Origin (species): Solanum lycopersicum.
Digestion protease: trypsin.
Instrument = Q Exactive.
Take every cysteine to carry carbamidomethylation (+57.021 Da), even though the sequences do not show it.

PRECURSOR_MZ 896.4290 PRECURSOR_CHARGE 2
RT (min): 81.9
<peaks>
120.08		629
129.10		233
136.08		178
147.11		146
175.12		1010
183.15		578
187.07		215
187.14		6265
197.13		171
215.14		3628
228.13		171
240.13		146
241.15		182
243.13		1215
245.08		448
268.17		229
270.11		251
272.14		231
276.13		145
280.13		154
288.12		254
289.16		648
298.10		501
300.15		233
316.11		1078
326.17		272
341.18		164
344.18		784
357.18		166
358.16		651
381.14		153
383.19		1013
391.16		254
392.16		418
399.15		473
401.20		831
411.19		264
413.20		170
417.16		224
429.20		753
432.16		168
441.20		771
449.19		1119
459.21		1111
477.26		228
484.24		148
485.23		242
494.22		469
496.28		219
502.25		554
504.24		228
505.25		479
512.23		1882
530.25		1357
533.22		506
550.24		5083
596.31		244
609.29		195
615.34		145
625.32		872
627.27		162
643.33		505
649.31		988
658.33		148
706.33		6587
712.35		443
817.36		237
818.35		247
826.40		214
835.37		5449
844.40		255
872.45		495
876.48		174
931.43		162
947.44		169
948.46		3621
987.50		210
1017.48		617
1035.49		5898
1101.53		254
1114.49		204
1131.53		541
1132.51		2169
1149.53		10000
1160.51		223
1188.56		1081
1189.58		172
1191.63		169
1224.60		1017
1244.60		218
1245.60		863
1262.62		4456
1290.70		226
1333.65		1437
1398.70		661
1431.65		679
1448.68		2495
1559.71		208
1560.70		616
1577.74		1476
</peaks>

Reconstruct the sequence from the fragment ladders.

The 2+ precursor at m/z 896.4290 corresponds to a neutral mass of 1790.843 Da.

Reading from the C-terminal end, the y series starts at water plus a proton (19.018):
y1 175.12: +156.10 = R
y2 289.16: +114.04 = N
y3 449.19: +160.03 = C(+57.02)
y4 550.24: +101.05 = T
y5 649.31: +99.07 = V
y6 706.33: +57.02 = G
y7 835.37: +129.04 = E
y8 948.46: +113.09 = L/I
y9 1035.49: +87.03 = S
y10 1149.53: +114.04 = N
y11 1262.62: +113.09 = L/I
y12 1333.65: +71.03 = A
y13 1448.68: +115.03 = D
The whole peptide (MH+) lies 343.17 above the last y ion, matching an unassigned stretch

b ions: N-terminus first, starting mass one proton (1.007):
b2 215.14: +214.13 = tentatively L/I + T, order unknown
b3 344.18: +129.04 = E
b4 459.21: +115.03 = D
b5 530.25: +71.04 = A
b6 643.33: +113.08 = L/I
b8 844.40: +201.07 = tentatively N + S, order unknown

From these steps alone: <214.13>EDALNSLEGVTCNR. L = Leu or Ile.

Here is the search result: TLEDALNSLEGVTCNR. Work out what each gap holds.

TL accounts for the 214.13 gap (calc. 214.132).
The whole peptide comes to 1790.847 Da, against 1790.843 measured.

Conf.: very strong
Ion assignments:
m/z 175.12: y1
m/z 187.07: int DA
m/z 187.14: a2
m/z 197.13: b2-H2O
m/z 215.14: b2
m/z 228.13: int LN
m/z 245.08: int ED
m/z 272.14: y2-NH3
m/z 289.16: y2
m/z 298.10: int EDA-H2O
m/z 300.15: int DAL
m/z 316.11: int EDA
m/z 326.17: b3-H2O
m/z 344.18: b3
m/z 358.16: int LED
m/z 429.20: int LEDA
m/z 432.16: y3-NH3
m/z 441.20: b4-H2O
m/z 449.19: y3
m/z 459.21: b4
m/z 502.25: a5
m/z 512.23: b5-H2O
m/z 530.25: b5
m/z 533.22: y4-NH3
m/z 550.24: y4
m/z 615.34: a6
m/z 625.32: b6-H2O
m/z 643.33: b6
m/z 649.31: y5
m/z 658.33: y12-H2O++
m/z 706.33: y6
m/z 817.36: y7-H2O
m/z 818.35: y7-NH3
m/z 826.40: b8-H2O
m/z 835.37: y7
m/z 844.40: b8
m/z 931.43: y8-NH3
m/z 948.46: y8
m/z 1017.48: y9-H2O
m/z 1035.49: y9
m/z 1131.53: y10-H2O
m/z 1132.51: y10-NH3
m/z 1149.53: y10
m/z 1224.60: b12-H2O
m/z 1244.60: y11-H2O
m/z 1262.62: y11
m/z 1333.65: y12
m/z 1431.65: y13-NH3
m/z 1448.68: y13
m/z 1559.71: y14-H2O
m/z 1560.70: y14-NH3
Apparently also in the isolation window: LEIIGNLVHDSVPISNDEANNAVVR, charge 3, m/z 896.80; its peaks: b2 243.13, y8 872.45, y10 1101.53, y11 1188.56, b12 1290.70, y13 1398.70